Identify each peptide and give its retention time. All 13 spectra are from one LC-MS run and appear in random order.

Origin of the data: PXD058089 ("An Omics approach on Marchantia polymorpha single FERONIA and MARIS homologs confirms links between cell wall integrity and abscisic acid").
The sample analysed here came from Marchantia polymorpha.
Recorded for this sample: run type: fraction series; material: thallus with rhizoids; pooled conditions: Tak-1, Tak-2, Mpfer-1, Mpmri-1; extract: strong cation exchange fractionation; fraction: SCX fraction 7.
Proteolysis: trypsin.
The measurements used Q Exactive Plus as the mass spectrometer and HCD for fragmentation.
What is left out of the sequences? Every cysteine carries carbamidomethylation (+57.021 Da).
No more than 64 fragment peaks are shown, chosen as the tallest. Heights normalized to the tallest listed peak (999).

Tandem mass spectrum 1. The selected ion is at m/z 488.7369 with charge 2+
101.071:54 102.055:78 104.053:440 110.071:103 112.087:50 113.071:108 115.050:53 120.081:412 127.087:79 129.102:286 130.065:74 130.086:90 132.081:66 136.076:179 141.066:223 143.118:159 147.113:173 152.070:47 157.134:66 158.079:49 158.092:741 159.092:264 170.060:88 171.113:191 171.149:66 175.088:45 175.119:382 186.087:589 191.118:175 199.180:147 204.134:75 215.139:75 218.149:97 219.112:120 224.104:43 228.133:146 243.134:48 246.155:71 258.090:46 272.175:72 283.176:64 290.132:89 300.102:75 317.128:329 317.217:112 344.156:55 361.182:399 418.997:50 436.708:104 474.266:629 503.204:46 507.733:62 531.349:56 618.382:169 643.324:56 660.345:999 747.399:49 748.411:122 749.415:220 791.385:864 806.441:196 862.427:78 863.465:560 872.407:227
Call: NAMWIGER
Posterior probability: 0.99
Competing matches: none
Assigned peaks:
102.055: imm E
104.053: imm M
112.087: imm R-NH3
143.118: int IG-CO
158.092: a2
159.092: imm W
171.113: int IG
175.119: y1
186.087: b2
300.102: b3-NH3
317.128: b3
344.156: y3-NH3
361.182: y3
474.266: y4
503.204: b4
643.324: y5-NH3
660.345: y5
791.385: y6
862.427: y7
Eluted at 52.4 min

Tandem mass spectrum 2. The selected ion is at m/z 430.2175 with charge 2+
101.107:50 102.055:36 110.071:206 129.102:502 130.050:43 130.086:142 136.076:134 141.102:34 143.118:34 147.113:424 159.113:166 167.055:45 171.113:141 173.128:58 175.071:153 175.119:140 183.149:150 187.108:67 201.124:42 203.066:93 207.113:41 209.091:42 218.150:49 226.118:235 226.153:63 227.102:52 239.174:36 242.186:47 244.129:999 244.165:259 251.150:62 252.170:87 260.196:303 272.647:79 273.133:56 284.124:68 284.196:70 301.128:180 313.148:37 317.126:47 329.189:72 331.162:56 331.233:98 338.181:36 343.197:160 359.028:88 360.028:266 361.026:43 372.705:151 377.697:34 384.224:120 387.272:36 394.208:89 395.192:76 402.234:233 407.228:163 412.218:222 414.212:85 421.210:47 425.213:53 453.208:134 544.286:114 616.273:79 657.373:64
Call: DSLHYPK
Posterior probability: 0.99
Competing matches: none
Assigned peaks:
101.107: imm K
110.071: imm H
129.102: y1-H2O
130.086: y1-NH3
136.076: imm Y
147.113: y1
175.071: a2
203.066: b2
226.153: y2-H2O
244.165: y2
272.647: y4++
329.189: y5++
338.181: int SLH
372.705: y6++
407.228: y3
414.212: int LHY
421.210: p-H2O++
425.213: a4
453.208: b4
544.286: y4
616.273: b5
657.373: y5
Eluted at 22.9 min

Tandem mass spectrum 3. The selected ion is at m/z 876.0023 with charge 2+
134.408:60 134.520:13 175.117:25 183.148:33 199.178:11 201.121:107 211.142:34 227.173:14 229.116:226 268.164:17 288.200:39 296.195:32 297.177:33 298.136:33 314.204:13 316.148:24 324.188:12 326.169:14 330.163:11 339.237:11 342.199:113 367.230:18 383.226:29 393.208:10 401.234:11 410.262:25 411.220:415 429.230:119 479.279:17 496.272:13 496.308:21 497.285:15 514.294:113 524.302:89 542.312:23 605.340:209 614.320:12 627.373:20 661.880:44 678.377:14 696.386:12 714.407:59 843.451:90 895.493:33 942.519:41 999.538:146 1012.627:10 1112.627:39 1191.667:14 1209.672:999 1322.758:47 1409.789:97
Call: DLLSLPLGVESLPELR
Posterior probability: 0.99
Competing matches: none
Assigned peaks:
175.117: y1
183.148: int LP-CO
199.178: int LL-CO
201.121: a2
211.142: int LP
227.173: int LL
229.116: b2
268.164: int PLG
288.200: y2
298.136: int VES-H2O
314.204: a3
316.148: int VES
324.188: b3-H2O
330.163: int ESL
342.199: b3
367.230: int PLGV
401.234: a4
411.220: b4-H2O
429.230: b4
496.272: int PLGVE
514.294: y4
524.302: b5-H2O
542.312: b5
605.340: y11++
627.373: y5
661.880: y12++
696.386: y13-H2O++
714.407: y6
843.451: y7
942.519: y8
999.538: y9
1112.627: y10
1191.667: y11-H2O
1209.672: y11
1322.758: y12
1409.789: y13
Eluted at 97.9 min

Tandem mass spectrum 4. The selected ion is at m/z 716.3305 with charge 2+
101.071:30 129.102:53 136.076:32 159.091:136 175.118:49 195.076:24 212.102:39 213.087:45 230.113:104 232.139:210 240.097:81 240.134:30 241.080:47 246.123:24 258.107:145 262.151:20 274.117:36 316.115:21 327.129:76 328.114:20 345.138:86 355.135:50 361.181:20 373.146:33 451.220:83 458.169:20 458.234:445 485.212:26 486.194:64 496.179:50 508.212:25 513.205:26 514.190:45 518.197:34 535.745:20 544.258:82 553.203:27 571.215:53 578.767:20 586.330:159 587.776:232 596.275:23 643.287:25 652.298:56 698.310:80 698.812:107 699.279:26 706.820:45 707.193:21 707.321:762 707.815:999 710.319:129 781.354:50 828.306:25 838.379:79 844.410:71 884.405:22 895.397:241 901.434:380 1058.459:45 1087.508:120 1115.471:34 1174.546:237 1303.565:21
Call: QESWGEEKPEGR
Posterior probability: 0.99
Competing matches: none
Assigned peaks:
101.071: a1
159.091: imm W
175.118: y1
230.113: a2
232.139: y2
240.097: b2-H2O
241.080: b2-NH3
246.123: int SW-CO
258.107: b2
274.117: int SW
316.115: int GEE
327.129: b3-H2O
328.114: b3-NH3
345.138: b3
361.181: y3
451.220: y8++
458.234: y4
513.205: b4-H2O
514.190: b4-NH3
535.745: y9-NH3++
544.258: y9++
571.215: b5-NH3
578.767: y10-H2O++
586.330: y5
587.776: y10++
643.287: y11-H2O++
652.298: y11++
707.321: p-H2O++
707.815: p-NH3++
828.306: b7-H2O
844.410: y7
884.405: y8-NH3
901.434: y8
1087.508: y9
1174.546: y10
Likely interfering peptide: SGGGGGYGGAGGGGGYSR, 2+, precursor 715.81. Ions: y2 262.151, b6 373.146, y6 596.275, y8 710.319, y9 781.354, y10 838.379, y11 895.397, y12 1058.459
Eluted at 27.1 min

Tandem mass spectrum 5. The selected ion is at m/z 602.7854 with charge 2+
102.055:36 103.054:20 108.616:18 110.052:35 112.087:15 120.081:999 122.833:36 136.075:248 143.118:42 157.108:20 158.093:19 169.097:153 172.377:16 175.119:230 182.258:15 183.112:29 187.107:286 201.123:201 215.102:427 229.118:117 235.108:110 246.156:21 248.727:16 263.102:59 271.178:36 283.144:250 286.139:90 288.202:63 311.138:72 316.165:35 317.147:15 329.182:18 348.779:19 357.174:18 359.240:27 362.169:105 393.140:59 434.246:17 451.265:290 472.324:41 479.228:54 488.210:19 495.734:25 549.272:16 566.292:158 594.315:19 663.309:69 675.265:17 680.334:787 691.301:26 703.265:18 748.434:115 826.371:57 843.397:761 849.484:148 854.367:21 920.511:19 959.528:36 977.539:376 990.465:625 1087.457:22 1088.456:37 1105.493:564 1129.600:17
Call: VDFYNDYLR
Posterior probability: 0.99
Competing matches: none
Assigned peaks:
112.087: imm R-NH3
120.081: imm F
136.075: imm Y
157.108: y1-H2O
158.093: y1-NH3
175.119: y1
187.107: a2
215.102: b2
235.108: int DF-CO
263.102: int DF
271.178: y2-NH3
283.144: int FY-CO
288.202: y2
311.138: int FY
362.169: b3
393.140: int YND
451.265: y3
495.734: y7++
566.292: y4
663.309: y5-NH3
680.334: y5
826.371: y6-NH3
843.397: y6
990.465: y7
1088.456: y8-NH3
1105.493: y8
Likely interfering peptide: VEGATFEILAR, 2+, precursor 603.33. Ions: b2 229.118, y2 246.156, b3 286.139, b4 357.174, y3 359.240, y4 472.324, y6 748.434, y7 849.484, y8 920.511, y9 977.539
Eluted at 76.1 min

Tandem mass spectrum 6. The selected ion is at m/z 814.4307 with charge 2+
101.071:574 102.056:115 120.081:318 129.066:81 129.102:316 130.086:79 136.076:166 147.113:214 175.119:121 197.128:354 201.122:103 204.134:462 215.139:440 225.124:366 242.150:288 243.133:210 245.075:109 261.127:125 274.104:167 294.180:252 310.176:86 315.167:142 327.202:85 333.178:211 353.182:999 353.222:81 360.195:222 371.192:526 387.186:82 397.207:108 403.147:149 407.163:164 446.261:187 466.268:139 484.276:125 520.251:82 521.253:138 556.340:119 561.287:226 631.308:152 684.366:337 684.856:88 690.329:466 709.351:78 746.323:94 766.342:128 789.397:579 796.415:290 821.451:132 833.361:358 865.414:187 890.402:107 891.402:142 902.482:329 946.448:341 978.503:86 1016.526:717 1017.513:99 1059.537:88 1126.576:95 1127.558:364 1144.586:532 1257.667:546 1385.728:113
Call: ELQLQNLVEDLEGK
Posterior probability: 0.99
Competing matches: none
Assigned peaks:
101.071: imm Q
102.056: a1
129.102: y1-H2O
130.086: y1-NH3
147.113: y1
204.134: y2
215.139: a2
225.124: b2-H2O
242.150: int LQ
243.133: b2
245.075: int ED
315.167: y3-H2O
327.202: int NLV
333.178: y3
353.182: b3-H2O
371.192: b3
446.261: y4
466.268: b4-H2O
484.276: b4
561.287: y5
684.366: y12-H2O++
684.856: y12-NH3++
690.329: y6
709.351: b6-NH3
789.397: y7
821.451: b7-H2O
902.482: y8
1016.526: y9
1126.576: y10-H2O
1127.558: y10-NH3
1144.586: y10
1257.667: y11
1385.728: y12
Likely interfering peptide: M[Oxidation]LVYQDVITGDELLSDSFSYK, 3+, precursor 813.73. Ions: b2 261.127, y2 310.176, b3 360.195, y3 397.207, y5 631.308, b6 766.342, b7 865.414, y8 946.448, y9 1059.537
Eluted at 94.8 min

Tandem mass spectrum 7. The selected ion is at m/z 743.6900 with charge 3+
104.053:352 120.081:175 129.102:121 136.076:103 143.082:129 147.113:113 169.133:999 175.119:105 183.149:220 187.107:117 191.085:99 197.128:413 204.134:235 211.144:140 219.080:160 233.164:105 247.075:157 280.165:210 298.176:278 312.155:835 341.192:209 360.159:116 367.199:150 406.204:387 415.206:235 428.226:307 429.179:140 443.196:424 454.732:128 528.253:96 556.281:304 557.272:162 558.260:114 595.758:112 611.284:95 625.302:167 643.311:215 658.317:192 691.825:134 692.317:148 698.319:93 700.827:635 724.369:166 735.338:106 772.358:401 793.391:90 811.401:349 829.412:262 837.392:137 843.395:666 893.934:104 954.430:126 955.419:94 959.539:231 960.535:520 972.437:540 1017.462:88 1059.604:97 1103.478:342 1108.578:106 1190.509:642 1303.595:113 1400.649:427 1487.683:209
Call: PVDMLSVSPLSMEANTESHGK
Posterior probability: 0.99
Competing matches: none
Assigned peaks:
104.053: imm M
129.102: y1-H2O
147.113: y1
169.133: a2
183.149: int PL-CO
187.107: y2-NH3
191.085: int SM-CO
197.128: b2
204.134: y2
211.144: int PL
219.080: int SM
247.075: int DM
280.165: int SPL-H2O
298.176: int SPL
312.155: b3
341.192: y3
360.159: int DML
428.226: y4
443.196: b4
556.281: b5
557.272: y5
558.260: int PLSME
595.758: y11++
625.302: b6-H2O
643.311: b6
658.317: y6
691.825: y13-H2O++
692.317: y13-NH3++
700.827: y13++
724.369: b7-H2O
735.338: y14-H2O++
772.358: y7
811.401: b8-H2O
829.412: b8
837.392: y16++
843.395: y8
893.934: y17++
954.430: y9-H2O
955.419: y9-NH3
972.437: y9
1103.478: y10
1108.578: b11-H2O
1190.509: y11
1303.595: y12
1400.649: y13
1487.683: y14
Eluted at 80.3 min

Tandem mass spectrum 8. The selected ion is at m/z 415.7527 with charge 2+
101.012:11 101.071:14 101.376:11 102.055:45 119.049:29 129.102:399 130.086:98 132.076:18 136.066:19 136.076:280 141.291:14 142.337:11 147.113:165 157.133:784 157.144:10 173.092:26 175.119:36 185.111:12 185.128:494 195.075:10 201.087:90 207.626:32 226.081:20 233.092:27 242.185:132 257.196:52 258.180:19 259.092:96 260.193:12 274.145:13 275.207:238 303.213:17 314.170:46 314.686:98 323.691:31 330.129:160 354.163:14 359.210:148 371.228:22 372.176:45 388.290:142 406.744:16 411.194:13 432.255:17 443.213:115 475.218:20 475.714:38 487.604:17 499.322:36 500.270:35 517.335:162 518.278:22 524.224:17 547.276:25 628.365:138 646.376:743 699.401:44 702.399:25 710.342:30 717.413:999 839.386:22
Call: LAEEIKK
Posterior probability: 0.99
Competing matches: none
Assigned peaks:
102.055: imm E
129.102: y1-H2O
130.086: y1-NH3
147.113: y1
157.133: a2
173.092: int AE-CO
185.128: b2
201.087: int AE
242.185: int IK
257.196: y2-H2O
258.180: y2-NH3
259.092: int EE
275.207: y2
314.170: b3
314.686: y5-H2O++
323.691: y5++
330.129: int AEE
354.163: int EEI-H2O
359.210: y6++
371.228: int EIK
372.176: int EEI
388.290: y3
406.744: p-H2O++
443.213: b4
499.322: y4-H2O
500.270: int EEIK
517.335: y4
628.365: y5-H2O
646.376: y5
699.401: y6-H2O
717.413: y6
Eluted at 13.9 min

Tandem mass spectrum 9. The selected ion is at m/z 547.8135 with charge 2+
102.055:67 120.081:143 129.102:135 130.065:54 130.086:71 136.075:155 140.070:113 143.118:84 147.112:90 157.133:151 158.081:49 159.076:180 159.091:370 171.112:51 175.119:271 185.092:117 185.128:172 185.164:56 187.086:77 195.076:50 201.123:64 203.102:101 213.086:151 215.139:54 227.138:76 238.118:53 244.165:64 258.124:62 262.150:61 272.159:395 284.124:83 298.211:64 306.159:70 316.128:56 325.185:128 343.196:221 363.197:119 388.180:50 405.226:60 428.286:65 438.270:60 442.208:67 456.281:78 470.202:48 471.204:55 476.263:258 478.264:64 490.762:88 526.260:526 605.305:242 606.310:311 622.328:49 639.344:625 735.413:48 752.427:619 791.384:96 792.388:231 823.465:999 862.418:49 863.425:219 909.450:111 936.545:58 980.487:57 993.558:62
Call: TGIALLYTSR
Posterior probability: 0.99
Competing matches: none
Assigned peaks:
136.075: imm Y
143.118: int GI-CO
157.133: int IA-CO
159.076: b2
171.112: int GI
175.119: y1
185.128: int IA
244.165: a3
262.150: y2
272.159: b3
298.211: int IAL
325.185: b4-H2O
343.196: b4
363.197: y3
428.286: a5
438.270: b5-H2O
456.281: b5
526.260: y4
639.344: y5
752.427: y6
823.465: y7
936.545: y8
Likely interfering peptide: ETAWEAVMR, 2+, precursor 546.76. Ions: y2 306.159, y3 405.226, y4 476.263, y5 605.305, y6 791.384, y7 862.418
Eluted at 72.4 min

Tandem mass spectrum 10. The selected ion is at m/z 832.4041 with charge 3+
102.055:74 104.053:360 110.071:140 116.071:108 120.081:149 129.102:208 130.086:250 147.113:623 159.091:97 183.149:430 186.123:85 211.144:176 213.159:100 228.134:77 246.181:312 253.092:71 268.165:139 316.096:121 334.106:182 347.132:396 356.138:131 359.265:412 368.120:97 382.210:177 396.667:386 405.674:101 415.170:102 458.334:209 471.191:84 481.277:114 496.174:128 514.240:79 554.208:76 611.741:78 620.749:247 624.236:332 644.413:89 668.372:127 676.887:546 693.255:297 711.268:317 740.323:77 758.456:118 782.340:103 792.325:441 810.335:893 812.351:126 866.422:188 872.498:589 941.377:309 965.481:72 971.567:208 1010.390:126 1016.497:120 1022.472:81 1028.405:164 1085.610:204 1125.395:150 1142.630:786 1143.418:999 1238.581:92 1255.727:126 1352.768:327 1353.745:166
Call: HDDQQSVMSDPLGNVNNWVLVK
Posterior probability: 0.99
Competing matches: none
Assigned peaks:
104.053: imm M
110.071: imm H
129.102: y1-H2O
130.086: y1-NH3
147.113: y1
159.091: imm W
183.149: int PL-CO
211.144: int PL
213.159: int VL
246.181: y2
253.092: b2
268.165: int PLG
316.096: int MSD-H2O
334.106: int MSD
347.132: b6-H2O++
356.138: b6++
359.265: y3
368.120: b3
382.210: int PLGN
396.667: b7-H2O++
405.674: b7++
415.170: int NNW
458.334: y4
471.191: b8++
481.277: int PLGNV
496.174: b4
514.240: int VNNW
611.741: b11-H2O++
620.749: b11++
624.236: b5
644.413: y5
668.372: y12-NH3++
676.887: y12++
693.255: b6-H2O
711.268: b6
758.456: y6
782.340: a7
792.325: b7-H2O
810.335: b7
812.351: b15++
872.498: y7
941.377: b8
971.567: y8
1010.390: b9-H2O
1028.405: b9
1085.610: y9
1142.630: y10
1352.768: y12
Eluted at 88.3 min

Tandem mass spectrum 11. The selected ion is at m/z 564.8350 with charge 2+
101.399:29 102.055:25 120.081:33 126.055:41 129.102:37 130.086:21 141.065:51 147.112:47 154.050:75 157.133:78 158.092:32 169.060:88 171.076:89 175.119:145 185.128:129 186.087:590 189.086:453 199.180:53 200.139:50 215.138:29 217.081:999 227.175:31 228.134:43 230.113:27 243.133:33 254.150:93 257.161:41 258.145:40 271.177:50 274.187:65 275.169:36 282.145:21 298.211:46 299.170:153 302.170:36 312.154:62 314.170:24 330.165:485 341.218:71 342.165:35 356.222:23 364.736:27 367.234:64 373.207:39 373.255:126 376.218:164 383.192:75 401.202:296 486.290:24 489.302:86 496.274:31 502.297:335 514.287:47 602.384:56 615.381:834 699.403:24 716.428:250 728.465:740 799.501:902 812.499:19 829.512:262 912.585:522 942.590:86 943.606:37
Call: SELAILEVVR
Posterior probability: 0.99
Competing matches: none
Assigned peaks:
102.055: imm E
157.133: int LA-CO
158.092: y1-NH3
175.119: y1
185.128: int LA
189.086: a2
199.180: int IL-CO
215.138: int EL-CO
217.081: b2
227.175: int IL
243.133: int EL
257.161: y2-NH3
274.187: y2
298.211: int LAI
302.170: a3
312.154: b3-H2O
314.170: int ELA
330.165: b3
364.736: y6++
373.207: a4
373.255: y3
383.192: b4-H2O
401.202: b4
486.290: a5
496.274: b5-H2O
502.297: y4
514.287: b5
615.381: y5
728.465: y6
799.501: y7
912.585: y8
Eluted at 84.6 min

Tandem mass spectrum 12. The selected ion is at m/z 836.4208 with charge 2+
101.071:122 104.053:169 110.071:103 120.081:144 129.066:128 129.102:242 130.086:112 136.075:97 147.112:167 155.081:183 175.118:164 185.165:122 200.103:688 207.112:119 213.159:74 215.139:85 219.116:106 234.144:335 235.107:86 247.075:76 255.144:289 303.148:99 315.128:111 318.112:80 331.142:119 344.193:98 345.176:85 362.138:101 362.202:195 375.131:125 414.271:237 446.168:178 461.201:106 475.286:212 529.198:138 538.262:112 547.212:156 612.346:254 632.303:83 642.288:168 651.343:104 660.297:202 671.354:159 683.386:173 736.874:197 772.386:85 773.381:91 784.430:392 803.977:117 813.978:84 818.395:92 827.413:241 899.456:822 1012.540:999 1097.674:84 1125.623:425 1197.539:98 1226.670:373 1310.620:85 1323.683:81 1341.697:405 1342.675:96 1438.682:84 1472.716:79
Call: AGAMDTLLDTAHLQSK
Posterior probability: 0.99
Competing matches: none
Assigned peaks:
101.071: a2
104.053: imm M
110.071: imm H
129.066: b2
129.102: y1-H2O
130.086: y1-NH3
147.112: y1
200.103: b3
215.139: int TL
234.144: y2
247.075: int MD
303.148: a4
318.112: int AMD
331.142: b4
344.193: y3-H2O
345.176: y3-NH3
362.202: y3
375.131: int GAMD
446.168: b5
461.201: int MDTL
475.286: y4
529.198: b6-H2O
547.212: b6
612.346: y5
632.303: a7
642.288: b7-H2O
660.297: b7
671.354: y12++
683.386: y6
736.874: y13++
772.386: y14++
773.381: b8
784.430: y7
827.413: p-H2O++
899.456: y8
1012.540: y9
1125.623: y10
1197.539: b12
1226.670: y11
1310.620: b13
1323.683: y12-H2O
1341.697: y12
1438.682: b14
1472.716: y13
Eluted at 77.3 min

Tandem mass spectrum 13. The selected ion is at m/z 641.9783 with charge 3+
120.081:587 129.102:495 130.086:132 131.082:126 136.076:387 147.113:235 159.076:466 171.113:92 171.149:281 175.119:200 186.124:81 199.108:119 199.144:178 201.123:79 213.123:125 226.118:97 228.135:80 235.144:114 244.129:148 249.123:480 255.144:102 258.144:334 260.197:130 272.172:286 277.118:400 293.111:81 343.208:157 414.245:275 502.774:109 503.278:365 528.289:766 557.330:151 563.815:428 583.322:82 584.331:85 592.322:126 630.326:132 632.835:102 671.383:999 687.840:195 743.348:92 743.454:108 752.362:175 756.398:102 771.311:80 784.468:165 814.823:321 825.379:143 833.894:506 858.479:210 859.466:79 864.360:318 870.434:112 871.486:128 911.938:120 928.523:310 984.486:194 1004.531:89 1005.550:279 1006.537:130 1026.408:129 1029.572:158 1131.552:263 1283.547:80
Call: TGVYEDKFNNDINAAPR
Posterior probability: 0.99
Competing matches: none
Assigned peaks:
120.081: imm F
131.082: a2
136.076: imm Y
159.076: b2
175.119: y1
228.135: int IN
244.129: int DK
255.144: y2-NH3
258.144: b3
272.172: y2
293.111: int YE
343.208: y3
414.245: y4
528.289: y5
630.326: y11++
687.840: y12++
752.362: y13++
756.398: y7
825.379: y14-NH3++
833.894: y14++
870.434: y8
911.938: y16++
984.486: y9
1131.552: y10
1283.547: b11
Eluted at 56.8 min